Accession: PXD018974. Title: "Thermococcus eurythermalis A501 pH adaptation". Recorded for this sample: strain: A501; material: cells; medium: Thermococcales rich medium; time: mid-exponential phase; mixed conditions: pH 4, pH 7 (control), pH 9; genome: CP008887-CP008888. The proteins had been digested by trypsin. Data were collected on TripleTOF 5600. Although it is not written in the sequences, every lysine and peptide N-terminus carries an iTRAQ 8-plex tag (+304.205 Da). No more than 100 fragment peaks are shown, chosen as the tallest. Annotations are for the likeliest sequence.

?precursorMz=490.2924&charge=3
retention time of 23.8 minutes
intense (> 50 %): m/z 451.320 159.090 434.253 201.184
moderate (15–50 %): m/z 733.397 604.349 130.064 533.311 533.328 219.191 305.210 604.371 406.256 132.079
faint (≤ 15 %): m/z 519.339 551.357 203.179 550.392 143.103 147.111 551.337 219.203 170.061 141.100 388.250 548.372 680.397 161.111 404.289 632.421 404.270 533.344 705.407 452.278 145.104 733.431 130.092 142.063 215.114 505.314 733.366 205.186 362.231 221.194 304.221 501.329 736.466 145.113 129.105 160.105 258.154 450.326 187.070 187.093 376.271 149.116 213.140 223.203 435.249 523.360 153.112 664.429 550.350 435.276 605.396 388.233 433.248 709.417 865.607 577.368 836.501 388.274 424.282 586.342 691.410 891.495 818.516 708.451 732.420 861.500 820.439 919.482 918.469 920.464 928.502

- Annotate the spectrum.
  451.32 y1; 550.39 y2; 736.47 y3; 433.25 y4^2+; 434.25 b1; 533.33 b2; 604.37 b3; 733.40 b4; 919.48 b5; 533.34 y2-NH3; 586.34 b3-H2O; 406.26 a1; 505.31 a2; 705.41 a4; 891.50 a5; 159.09 imm(W); 305.21 whole tag; 435.25 b1 iso1

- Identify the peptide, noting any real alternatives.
  EVAEWVK, 99%

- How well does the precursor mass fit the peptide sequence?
  The calculated m/z is 490.2922, so the error is +0.5 ppm.